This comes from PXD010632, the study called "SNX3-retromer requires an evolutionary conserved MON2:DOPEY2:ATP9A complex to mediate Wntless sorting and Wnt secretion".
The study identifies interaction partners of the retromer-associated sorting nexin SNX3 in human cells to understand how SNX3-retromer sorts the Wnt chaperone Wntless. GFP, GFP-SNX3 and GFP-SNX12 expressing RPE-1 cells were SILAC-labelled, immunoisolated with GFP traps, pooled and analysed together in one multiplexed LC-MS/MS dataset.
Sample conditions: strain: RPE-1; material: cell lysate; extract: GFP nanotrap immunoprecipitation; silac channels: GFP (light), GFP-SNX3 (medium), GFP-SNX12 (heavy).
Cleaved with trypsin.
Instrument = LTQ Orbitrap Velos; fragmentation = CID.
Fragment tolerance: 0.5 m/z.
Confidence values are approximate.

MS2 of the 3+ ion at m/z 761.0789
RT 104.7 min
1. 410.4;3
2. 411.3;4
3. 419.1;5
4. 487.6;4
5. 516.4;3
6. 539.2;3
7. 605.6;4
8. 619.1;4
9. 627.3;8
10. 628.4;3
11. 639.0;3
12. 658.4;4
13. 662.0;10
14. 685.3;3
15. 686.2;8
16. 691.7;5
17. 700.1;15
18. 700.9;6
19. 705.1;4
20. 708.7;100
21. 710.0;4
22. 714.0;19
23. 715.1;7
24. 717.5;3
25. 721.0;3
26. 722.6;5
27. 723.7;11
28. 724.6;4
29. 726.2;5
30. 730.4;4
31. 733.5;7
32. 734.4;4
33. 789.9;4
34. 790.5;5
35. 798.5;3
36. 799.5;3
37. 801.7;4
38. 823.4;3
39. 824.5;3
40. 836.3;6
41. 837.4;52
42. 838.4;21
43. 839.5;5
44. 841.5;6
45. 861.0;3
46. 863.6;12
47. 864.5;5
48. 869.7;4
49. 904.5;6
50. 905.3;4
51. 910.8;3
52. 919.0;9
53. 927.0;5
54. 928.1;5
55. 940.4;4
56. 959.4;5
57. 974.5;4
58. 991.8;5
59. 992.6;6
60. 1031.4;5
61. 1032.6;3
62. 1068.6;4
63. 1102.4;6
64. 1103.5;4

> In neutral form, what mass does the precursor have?
The m/z less the proton mass (1.00728), all multiplied by 3, is 2280.215 Da.

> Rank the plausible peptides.
QGLEQFINK(+8.01)IAGHPLAQNER(+10.01)
Estimated confidence: 0.99

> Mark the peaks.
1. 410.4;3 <none>
2. 411.3;4 <none>
3. 419.1;5 <none>
4. 487.6;4 <none>
5. 516.4;3 <none>
6. 539.2;3 <none>
7. 605.6;4 <none>
8. 619.1;4 <none>
9. 627.3;8 <y5+>
10. 628.4;3 <y5+ M+1>
11. 639.0;3 <none>
12. 658.4;4 <none>
13. 662.0;10 <y17+++>
14. 685.3;3 <none>
15. 686.2;8 <b6-NH3+>
16. 691.7;5 <none>
17. 700.1;15 <none>
18. 700.9;6 <none>
19. 705.1;4 <none>
20. 708.7;100 <none>
21. 710.0;4 <none>
22. 714.0;19 <b13-H2O++>
23. 715.1;7 <none>
24. 717.5;3 <none>
25. 721.0;3 <none>
26. 722.6;5 <none>
27. 723.7;11 <none>
28. 724.6;4 <none>
29. 726.2;5 <none>
30. 730.4;4 <none>
31. 733.5;7 <none>
32. 734.4;4 <none>
33. 789.9;4 <none>
34. 790.5;5 <none>
35. 798.5;3 <none>
36. 799.5;3 <none>
37. 801.7;4 <none>
38. 823.4;3 <none>
39. 824.5;3 <none>
40. 836.3;6 <none>
41. 837.4;52 <y7+>
42. 838.4;21 <y7+ M+1>
43. 839.5;5 <none>
44. 841.5;6 <none>
45. 861.0;3 <none>
46. 863.6;12 <y15++ or b16++>
47. 864.5;5 <none>
48. 869.7;4 <none>
49. 904.5;6 <none>
50. 905.3;4 <none>
51. 910.8;3 <none>
52. 919.0;9 <none>
53. 927.0;5 <none>
54. 928.1;5 <none>
55. 940.4;4 <none>
56. 959.4;5 <none>
57. 974.5;4 <y8+>
58. 991.8;5 <none>
59. 992.6;6 <none>
60. 1031.4;5 <y9+>
61. 1032.6;3 <y9+ M+1>
62. 1068.6;4 <none>
63. 1102.4;6 <y10+>
64. 1103.5;4 <y10+ M+1>